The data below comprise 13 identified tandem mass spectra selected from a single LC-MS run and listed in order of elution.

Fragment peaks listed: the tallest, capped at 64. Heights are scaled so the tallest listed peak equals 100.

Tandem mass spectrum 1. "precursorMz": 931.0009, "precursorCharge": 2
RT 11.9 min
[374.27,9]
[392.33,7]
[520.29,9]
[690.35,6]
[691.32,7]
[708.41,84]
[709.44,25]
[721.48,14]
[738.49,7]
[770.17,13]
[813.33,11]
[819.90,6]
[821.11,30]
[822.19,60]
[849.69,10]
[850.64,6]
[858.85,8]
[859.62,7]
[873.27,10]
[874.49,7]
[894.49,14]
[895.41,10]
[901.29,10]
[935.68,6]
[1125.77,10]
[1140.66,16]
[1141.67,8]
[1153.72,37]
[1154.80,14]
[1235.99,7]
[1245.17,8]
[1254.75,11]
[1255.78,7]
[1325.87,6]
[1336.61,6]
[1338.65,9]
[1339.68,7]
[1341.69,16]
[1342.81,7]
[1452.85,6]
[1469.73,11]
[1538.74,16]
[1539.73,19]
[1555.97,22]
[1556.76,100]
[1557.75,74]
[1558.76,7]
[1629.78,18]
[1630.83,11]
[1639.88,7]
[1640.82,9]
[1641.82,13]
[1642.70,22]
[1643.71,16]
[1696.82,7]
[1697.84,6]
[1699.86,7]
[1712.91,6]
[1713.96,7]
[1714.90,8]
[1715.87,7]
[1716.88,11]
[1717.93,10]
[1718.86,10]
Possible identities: {"[+304.2054]-SQSNK[+304.2054]PSYEGR": "confident, 99%"}
Modified residues: an iTRAQ 8-plex tag on the N-terminus and an iTRAQ 8-plex tag on K5; Backbone bonds with an ion: 6 of 10; Protein: Secretogranin-1 (Chgb, O35314); Precursor neutral mass: 1859.987 Da; Residues whose order the peaks leave open: P6-E9, G10-R11
Ions assigned: 392.33: b1, 520.29: b2, 690.35: y6-H2O, 691.32: y6-NH3, 708.41: y6, 709.44: y6+i, 721.48: b4, 1140.66: y7, 1141.67: y7+i, 1153.72: b5, 1154.80: b5+i, 1254.75: y8, 1255.78: y8+i, 1341.69: y9, 1342.81: y9+i, 1452.85: y10-NH3, 1469.73: y10, 1629.78: b9, 1630.83: b9+i

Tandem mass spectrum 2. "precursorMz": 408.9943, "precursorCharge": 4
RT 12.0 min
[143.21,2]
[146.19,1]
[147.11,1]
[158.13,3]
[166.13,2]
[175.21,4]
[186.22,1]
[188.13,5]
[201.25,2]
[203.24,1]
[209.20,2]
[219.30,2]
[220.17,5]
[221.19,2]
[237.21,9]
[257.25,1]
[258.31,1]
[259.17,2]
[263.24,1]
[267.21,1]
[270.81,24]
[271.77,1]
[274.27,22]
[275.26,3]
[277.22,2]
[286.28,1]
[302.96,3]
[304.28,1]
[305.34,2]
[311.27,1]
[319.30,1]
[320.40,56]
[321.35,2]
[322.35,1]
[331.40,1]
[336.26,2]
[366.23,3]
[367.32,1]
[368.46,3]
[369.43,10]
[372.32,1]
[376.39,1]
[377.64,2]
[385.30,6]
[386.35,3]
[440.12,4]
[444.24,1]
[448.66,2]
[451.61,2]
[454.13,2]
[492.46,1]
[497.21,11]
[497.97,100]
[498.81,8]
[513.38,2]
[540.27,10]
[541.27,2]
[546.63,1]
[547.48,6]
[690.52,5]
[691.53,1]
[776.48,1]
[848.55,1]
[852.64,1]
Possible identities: {"[+304.2054]-K[+304.2054]AADVHEVR": "confident, 99%"}
Modified residues: an iTRAQ 8-plex tag on the N-terminus and an iTRAQ 8-plex tag on K1; Backbone bonds with an ion: 4 of 8; Precursor neutral mass: 1631.948 Da; Residues whose order the peaks leave open: K1-D4, H6-E7
Ions assigned: 158.13: y1-NH3, 175.21: y1, 270.81: y4^2, 274.27: y2, 320.40: y5^2, 369.43: b1^2 or y6-NH3^2, 385.30: y3-H2O, 497.97: b4^2, 540.27: y4, 541.27: y4+i, 547.48: b5^2

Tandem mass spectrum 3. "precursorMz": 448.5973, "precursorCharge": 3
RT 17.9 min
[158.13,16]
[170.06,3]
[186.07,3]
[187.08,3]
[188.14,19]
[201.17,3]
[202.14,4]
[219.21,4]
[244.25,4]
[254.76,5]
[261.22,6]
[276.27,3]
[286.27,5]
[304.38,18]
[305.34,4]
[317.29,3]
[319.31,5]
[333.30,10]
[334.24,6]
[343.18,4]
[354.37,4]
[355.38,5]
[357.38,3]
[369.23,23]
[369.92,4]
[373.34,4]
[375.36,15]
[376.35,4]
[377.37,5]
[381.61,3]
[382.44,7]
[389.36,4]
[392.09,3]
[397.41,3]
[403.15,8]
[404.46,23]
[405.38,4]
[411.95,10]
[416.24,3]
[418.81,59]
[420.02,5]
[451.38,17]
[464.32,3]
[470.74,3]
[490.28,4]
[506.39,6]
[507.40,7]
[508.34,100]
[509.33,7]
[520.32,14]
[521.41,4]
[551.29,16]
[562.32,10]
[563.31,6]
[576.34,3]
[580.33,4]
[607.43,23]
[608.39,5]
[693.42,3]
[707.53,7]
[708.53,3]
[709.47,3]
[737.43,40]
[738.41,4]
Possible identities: {"[+304.2054]-VM[+15.9949]GEVGK[+304.2054]": "confident, 99%"}
Modified residues: an iTRAQ 8-plex tag on the N-terminus, oxidation on M2 and an iTRAQ 8-plex tag on K7; Backbone bonds with an ion: 5 of 6; Protein: ATP-citrate synthase (Acly, P16638); Precursor neutral mass: 1342.770 Da; Residues whose order the peaks leave open: G3-E4
Ions assigned: 304.38: y3^2, 418.81: b5^2, 451.38: y1, 470.74: y6^2, 508.34: y2, 509.33: y2+i, 551.29: b2, 580.33: a3, 607.43: y3, 737.43: b4, 738.41: b4+i

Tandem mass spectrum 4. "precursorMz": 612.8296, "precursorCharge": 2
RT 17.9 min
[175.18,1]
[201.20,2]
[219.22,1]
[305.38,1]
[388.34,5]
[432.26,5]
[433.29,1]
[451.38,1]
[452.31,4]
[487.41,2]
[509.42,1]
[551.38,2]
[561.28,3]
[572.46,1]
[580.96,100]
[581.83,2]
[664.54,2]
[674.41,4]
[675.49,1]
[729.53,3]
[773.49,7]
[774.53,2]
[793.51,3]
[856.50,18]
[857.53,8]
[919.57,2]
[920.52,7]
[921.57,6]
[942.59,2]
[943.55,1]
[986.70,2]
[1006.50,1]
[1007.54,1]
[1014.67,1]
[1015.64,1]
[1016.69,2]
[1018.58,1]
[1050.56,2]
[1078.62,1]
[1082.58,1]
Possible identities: {"[+304.2054]-M[+15.9949]VLEQER": "fairly confident, 90%"}
Modified residues: an iTRAQ 8-plex tag on the N-terminus and oxidation on M1; Backbone bonds with an ion: 6 of 6; Protein: Kinesin-1 heavy chain (Kif5b, Q2PQA9); Precursor neutral mass: 1223.645 Da; Residues whose order the peaks leave open: none
Ions assigned: 175.18: y1, 432.26: y3, 433.29: y3+i, 452.31: b1, 561.28: y4, 664.54: b3, 674.41: y5, 675.49: y5+i, 773.49: y6, 774.53: y6+i, 793.51: b4, 921.57: b5, 1050.56: b6

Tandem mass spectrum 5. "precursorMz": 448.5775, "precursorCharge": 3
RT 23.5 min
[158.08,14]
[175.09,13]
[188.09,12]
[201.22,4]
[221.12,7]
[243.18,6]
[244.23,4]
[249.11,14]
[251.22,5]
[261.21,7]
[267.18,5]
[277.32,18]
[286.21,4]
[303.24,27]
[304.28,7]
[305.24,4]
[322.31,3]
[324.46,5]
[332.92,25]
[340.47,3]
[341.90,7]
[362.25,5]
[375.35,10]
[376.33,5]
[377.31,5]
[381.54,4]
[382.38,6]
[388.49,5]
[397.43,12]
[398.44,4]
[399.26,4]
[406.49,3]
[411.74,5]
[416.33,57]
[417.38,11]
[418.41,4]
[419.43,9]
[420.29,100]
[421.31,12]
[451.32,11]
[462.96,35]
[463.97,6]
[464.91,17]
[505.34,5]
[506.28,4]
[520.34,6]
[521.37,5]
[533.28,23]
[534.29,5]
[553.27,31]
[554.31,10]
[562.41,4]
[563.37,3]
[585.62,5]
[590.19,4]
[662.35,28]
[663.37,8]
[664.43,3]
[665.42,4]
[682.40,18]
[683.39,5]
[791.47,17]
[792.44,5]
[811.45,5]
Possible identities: {"[+304.2054]-DIEEHLQR": "confident, 99%"}
Modified residues: an iTRAQ 8-plex tag on the N-terminus; Backbone bonds with an ion: 7 of 7; Protein: E3 ubiquitin-protein ligase CHIP (Stub1, A6HD62); Precursor neutral mass: 1342.711 Da; Residues whose order the peaks leave open: none
Ions assigned: 158.08: y1-NH3, 175.09: y1, 277.32: y4^2, 286.21: y2-NH3, 303.24: y2, 332.92: y5-H2O^2, 341.90: y5^2, 397.43: y6-H2O^2, 399.26: y3-NH3, 416.33: y3, 417.38: y3+i, 420.29: b1, 421.31: b1+i, 462.96: y7^2, 464.91: b5^2, 505.34: a2, 533.28: b2, 534.29: b2+i, 553.27: y4, 554.31: y4+i, 662.35: b3, 663.37: b3+i, 682.40: y5, 683.39: y5+i, 791.47: b4, 792.44: b4+i, 811.45: y6

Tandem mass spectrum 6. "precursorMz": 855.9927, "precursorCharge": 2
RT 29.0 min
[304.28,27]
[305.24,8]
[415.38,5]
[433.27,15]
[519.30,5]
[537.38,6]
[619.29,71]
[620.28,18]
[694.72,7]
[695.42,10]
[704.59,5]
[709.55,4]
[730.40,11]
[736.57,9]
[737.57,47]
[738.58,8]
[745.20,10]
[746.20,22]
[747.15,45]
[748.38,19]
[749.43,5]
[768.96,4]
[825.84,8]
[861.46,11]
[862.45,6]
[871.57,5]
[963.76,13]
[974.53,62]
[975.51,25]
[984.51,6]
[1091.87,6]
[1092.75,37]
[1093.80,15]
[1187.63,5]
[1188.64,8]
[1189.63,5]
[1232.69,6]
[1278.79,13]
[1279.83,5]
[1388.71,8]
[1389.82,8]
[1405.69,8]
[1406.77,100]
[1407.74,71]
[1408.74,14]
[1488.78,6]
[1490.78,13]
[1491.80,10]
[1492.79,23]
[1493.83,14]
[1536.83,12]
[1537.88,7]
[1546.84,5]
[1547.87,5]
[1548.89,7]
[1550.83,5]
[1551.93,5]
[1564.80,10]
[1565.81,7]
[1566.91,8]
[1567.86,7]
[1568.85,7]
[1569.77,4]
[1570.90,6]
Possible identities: {"[+304.2054]-K[+304.2054]LLEGEEER": "confident, 99%"}
Modified residues: an iTRAQ 8-plex tag on the N-terminus and an iTRAQ 8-plex tag on K1; Backbone bonds with an ion: 7 of 8; Precursor neutral mass: 1709.971 Da; Residues whose order the peaks leave open: G5-E6
Ions assigned: 304.28: y2, 415.38: y3-H2O, 433.27: y3, 619.29: y5, 620.28: y5+i, 704.59: b7^2, 709.55: a1, 730.40: y6-H2O, 737.57: b1, 738.58: b1+i, 748.38: y6, 749.43: y6+i, 768.96: b8^2, 861.46: y7, 862.45: y7+i, 963.76: b3, 974.53: y8, 975.51: y8+i, 1092.75: b4, 1093.80: b4+i, 1278.79: b6, 1279.83: b6+i, 1536.83: b8, 1537.88: b8+i

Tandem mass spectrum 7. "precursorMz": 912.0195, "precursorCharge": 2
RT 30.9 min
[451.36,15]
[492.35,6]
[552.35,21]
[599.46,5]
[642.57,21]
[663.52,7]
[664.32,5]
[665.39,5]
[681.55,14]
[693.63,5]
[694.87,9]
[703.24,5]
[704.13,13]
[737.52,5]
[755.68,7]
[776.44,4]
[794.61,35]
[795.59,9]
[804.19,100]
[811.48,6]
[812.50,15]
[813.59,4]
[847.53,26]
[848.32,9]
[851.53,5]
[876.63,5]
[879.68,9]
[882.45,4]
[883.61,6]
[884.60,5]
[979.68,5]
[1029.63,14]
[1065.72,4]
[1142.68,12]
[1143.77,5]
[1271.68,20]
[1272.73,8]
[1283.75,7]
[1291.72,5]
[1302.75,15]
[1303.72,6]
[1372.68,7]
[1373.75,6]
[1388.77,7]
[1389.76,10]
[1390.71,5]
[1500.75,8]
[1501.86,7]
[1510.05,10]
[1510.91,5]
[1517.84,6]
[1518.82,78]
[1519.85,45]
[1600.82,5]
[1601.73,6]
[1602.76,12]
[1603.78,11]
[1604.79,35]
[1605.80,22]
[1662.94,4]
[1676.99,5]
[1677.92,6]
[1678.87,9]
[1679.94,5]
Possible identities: {"[+42.0106]-SSPPEGK[+304.2054]LETK[+304.2054]": "confident, 99%"}
Modified residues: acetylation on the N-terminus, an iTRAQ 8-plex tag on K7 and an iTRAQ 8-plex tag on K11; Backbone bonds with an ion: 8 of 10; Protein: Death-associated protein 1 (Dap, Q9QX67); Precursor neutral mass: 1822.024 Da; Residues whose order the peaks leave open: P4-E5, G6-K7
Ions assigned: 451.36: y1, 552.35: y2, 642.57: y6^2, 663.52: y3-H2O, 681.55: y3, 755.68: y8^2, 776.44: y4-H2O, 794.61: y4, 795.59: y4+i, 804.19: y9^2, 847.53: y10^2, 1029.63: b7, 1142.68: b8, 1143.77: b8+i, 1271.68: b9, 1272.73: b9+i, 1283.75: y6, 1372.68: b10, 1373.75: b10+i, 1510.05: y8, 1510.91: y8+i, 1676.99: y10-NH3, 1677.92: y10-NH3+i

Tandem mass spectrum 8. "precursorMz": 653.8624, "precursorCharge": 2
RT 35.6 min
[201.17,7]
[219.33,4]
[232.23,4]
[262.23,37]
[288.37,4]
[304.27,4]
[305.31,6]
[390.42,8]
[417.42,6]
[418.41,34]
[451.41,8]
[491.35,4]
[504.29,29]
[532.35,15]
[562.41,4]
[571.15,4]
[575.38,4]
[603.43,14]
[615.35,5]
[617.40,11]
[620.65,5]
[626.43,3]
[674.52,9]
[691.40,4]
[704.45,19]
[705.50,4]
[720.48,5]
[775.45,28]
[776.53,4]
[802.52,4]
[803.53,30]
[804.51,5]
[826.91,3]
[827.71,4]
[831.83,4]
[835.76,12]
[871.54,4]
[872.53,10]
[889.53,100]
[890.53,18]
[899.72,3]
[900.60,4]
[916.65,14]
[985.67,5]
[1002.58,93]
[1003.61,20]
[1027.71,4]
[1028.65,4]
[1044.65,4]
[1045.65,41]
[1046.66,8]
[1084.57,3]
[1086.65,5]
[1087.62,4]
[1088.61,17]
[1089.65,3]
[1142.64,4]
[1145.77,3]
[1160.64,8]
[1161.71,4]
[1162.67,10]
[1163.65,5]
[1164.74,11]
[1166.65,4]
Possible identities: {"[+304.2054]-INAAEIESR": "confident, 99%"}
Modified residues: an iTRAQ 8-plex tag on the N-terminus; Backbone bonds with an ion: 7 of 8; Protein: Tyrosine-protein phosphatase non-receptor type 11 (Ptpn11, P41499); Precursor neutral mass: 1305.710 Da; Residues whose order the peaks leave open: S8-R9
Ions assigned: 262.23: y2, 390.42: a1, 418.41: b1, 504.29: y4, 532.35: b2, 575.38: a3, 603.43: b3, 615.35: y5-H2O, 674.52: b4, 704.45: y6, 705.50: y6+i, 775.45: y7, 776.53: y7+i, 803.53: b5, 804.51: b5+i, 871.54: y8-H2O, 872.53: y8-NH3, 889.53: y8, 890.53: y8+i, 916.65: b6, 1027.71: b7-H2O, 1028.65: b7-NH3, 1045.65: b7, 1046.66: b7+i

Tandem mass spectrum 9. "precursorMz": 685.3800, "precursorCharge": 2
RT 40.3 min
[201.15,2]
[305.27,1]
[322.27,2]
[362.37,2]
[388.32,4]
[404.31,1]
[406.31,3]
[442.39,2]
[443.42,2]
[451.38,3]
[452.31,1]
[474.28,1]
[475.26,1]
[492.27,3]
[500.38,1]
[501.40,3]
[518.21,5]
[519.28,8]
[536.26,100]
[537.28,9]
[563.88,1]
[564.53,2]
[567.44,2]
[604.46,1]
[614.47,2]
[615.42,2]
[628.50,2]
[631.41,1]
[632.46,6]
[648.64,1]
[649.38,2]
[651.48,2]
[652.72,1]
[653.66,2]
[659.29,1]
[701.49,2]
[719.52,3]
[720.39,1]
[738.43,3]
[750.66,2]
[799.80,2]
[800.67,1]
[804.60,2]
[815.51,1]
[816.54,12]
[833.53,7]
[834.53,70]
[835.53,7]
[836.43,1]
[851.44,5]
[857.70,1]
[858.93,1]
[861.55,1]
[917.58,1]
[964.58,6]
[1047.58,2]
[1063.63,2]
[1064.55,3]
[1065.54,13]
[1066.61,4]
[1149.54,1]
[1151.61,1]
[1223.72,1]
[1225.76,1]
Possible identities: {"[+304.2054]-TLLSDPTYR": "confident, 99%"}
Modified residues: an iTRAQ 8-plex tag on the N-terminus; Backbone bonds with an ion: 5 of 8; Protein: Stress-induced-phosphoprotein 1 (Stip1, O35814); Precursor neutral mass: 1368.745 Da; Residues whose order the peaks leave open: P6-R9
Ions assigned: 406.31: b1, 501.40: b2-H2O, 518.21: y4-H2O, 519.28: y4-NH3 or b2, 536.26: y4, 537.28: y4+i, 632.46: b3, 719.52: b4, 738.43: y6, 816.54: b5-H2O, 833.53: y7-H2O, 834.53: b5, 835.53: b5+i, 851.44: y7, 964.58: y8

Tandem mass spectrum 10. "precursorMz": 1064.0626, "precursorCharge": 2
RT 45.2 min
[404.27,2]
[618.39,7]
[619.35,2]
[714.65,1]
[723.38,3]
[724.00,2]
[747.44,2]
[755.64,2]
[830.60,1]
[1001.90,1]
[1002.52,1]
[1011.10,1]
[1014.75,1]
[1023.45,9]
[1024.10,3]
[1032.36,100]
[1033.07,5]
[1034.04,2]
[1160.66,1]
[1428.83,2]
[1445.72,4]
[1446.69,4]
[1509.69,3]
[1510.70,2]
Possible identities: {"[+304.2054]-VVDEREQM[+15.9949]AISGGFIR": "fairly confident, 90%"}
Modified residues: an iTRAQ 8-plex tag on the N-terminus and oxidation on M8; Backbone bonds with an ion: 5 of 15; Protein: Synaptosomal-associated protein 25 (Snap25, P60881); Precursor neutral mass: 2126.111 Da; Residues whose order the peaks leave open: V2-D3, R5-E6, M8-R16
Ions assigned: 404.27: b1, 618.39: b3, 747.44: b4, 1032.36: b6, 1160.66: b7, 1509.69: y13, 1510.70: y13+i

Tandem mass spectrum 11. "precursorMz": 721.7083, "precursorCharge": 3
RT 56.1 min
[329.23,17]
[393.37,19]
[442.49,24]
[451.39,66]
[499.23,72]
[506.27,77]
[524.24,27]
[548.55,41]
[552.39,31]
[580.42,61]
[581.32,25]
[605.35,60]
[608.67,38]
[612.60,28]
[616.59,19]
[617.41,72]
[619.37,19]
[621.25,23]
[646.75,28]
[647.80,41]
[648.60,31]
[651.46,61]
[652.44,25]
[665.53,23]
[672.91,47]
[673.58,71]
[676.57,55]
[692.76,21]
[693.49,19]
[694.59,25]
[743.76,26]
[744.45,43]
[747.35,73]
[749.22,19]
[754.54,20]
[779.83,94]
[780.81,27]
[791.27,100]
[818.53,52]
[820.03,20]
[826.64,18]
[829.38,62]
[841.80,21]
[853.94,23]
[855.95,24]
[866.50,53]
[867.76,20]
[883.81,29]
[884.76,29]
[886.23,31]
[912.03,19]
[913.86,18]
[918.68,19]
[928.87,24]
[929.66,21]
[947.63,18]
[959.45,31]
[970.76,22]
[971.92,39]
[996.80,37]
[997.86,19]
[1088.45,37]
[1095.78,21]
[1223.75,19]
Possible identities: {"[+304.2054]-HIEAAFDQEAAAVLM[+15.9949]AR": "confident, 99%"}
Modified residues: an iTRAQ 8-plex tag on the N-terminus and oxidation on M15; Backbone bonds with an ion: 10 of 16; Protein: Protein transport protein SEC23 (Sec23b, A0A8I5ZKS5); Precursor neutral mass: 2162.103 Da; Residues whose order the peaks leave open: H1-A5, F6-D7, A16-R17
Ions assigned: 393.37: y3, 506.27: y4, 605.35: y5, 608.67: b8^2, 673.58: b9^2, 676.57: y6, 744.45: b11^2, 747.35: y7, 779.83: b12^2, 818.53: y8, 826.64: b5, 829.38: b13^2, 886.23: b14^2, 947.63: y9, 959.45: b15^2, 1088.45: b7

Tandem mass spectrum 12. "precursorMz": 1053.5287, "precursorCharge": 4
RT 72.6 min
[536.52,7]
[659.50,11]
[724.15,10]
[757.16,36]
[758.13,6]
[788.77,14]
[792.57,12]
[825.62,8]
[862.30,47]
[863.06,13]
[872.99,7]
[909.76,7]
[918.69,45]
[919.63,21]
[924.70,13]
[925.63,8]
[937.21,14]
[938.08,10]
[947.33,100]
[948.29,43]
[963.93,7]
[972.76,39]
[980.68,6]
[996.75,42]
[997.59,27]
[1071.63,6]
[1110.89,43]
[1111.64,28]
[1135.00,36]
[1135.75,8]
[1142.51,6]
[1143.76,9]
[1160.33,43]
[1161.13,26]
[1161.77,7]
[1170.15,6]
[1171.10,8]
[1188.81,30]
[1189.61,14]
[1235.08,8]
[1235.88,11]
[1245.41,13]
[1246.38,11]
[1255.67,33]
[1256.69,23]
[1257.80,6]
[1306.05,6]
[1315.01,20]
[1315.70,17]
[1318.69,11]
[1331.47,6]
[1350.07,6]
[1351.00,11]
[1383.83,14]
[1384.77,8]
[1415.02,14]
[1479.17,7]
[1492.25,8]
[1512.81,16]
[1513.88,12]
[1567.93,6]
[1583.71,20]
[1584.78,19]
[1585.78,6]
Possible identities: {"[+304.2054]-FQSSAVM[+15.9949]ALQEAC[+57.0215]EAYLVGLFEDTNLC[+57.0215]AIHAK[+304.2054]": "confident, 99%"}
Modified residues: an iTRAQ 8-plex tag on the N-terminus, oxidation on M7, carbamidomethylation on C13, carbamidomethylation on C27 and an iTRAQ 8-plex tag on K32; Backbone bonds with an ion: 17 of 31; Precursor neutral mass: 4210.086 Da; Residues whose order the peaks leave open: F1-V6, Y16-L17, D23-I29, H30-K32
Ions assigned: 659.50: y3, 724.15: y10^2, 757.16: y17^3 or b11^2, 792.57: b12^2, 825.62: b5 or y5-H2O, 862.30: y12^2, 918.69: y13^2, 924.70: b6, 925.63: b6+i, 947.33: y14^2, 972.76: b15^2, 996.75: y15^2, 1071.63: b7, 1110.89: b17^2, 1135.00: y17^2, 1142.51: b8, 1160.33: b18^2, 1170.15: y18^2, 1188.81: b19^2, 1235.08: y19^2, 1245.41: b20^2, 1255.67: b9, 1256.69: b9+i, 1315.01: y20^2, 1318.69: b21^2, 1350.07: y21^2, 1383.83: b10, 1384.77: b10+i, 1415.02: y22^2, 1479.17: y23^2, 1512.81: b11, 1513.88: b11+i, 1583.71: b12, 1584.78: b12+i

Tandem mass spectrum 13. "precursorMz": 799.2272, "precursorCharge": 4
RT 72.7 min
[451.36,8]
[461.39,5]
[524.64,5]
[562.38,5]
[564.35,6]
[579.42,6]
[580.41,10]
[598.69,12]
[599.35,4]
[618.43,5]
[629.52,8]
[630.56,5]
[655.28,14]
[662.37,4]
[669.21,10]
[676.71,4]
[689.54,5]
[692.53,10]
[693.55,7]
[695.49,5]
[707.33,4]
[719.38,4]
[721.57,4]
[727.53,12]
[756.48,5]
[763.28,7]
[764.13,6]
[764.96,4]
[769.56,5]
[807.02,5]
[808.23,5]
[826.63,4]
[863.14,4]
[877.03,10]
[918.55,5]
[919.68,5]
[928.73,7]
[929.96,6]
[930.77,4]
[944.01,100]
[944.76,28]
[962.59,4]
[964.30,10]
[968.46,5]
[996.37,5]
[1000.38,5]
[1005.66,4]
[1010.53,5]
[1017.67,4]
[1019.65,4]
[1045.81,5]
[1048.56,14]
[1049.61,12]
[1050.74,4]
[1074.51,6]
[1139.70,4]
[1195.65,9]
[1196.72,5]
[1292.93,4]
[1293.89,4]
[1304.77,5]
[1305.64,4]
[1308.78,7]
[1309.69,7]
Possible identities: {"[+304.2054]-AELATEEFLPVTPILEGFVILRK[+304.2054]": "fairly confident, 90%"}
Modified residues: an iTRAQ 8-plex tag on the N-terminus and an iTRAQ 8-plex tag on K23; Backbone bonds with an ion: 7 of 22; Protein: 26S proteasome non-ATPase regulatory subunit 2 (Psmd2, Q4FZT9); Precursor neutral mass: 3192.880 Da; Residues whose order the peaks leave open: A1-L3, T5-E6, P10-R22
Ions assigned: 451.36: y1, 598.69: b8^2, 618.43: b3, 629.52: y14^3, 689.54: b4, 919.68: b6, 944.01: y14^2, 1000.38: y15^2, 1048.56: b7, 1195.65: b8, 1196.72: b8+i, 1308.78: b9

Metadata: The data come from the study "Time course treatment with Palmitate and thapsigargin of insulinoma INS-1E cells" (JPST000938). The sample was obtained from Rattus rattus. Sample details: material: INS-1E insulinoma cells; strain: INS-1E. Digested with trypsin. The instrument was LTQ Orbitrap Velos, and the fragmentation method was CID. Fragments were measured at unit resolution, so match them within 0.5 m/z.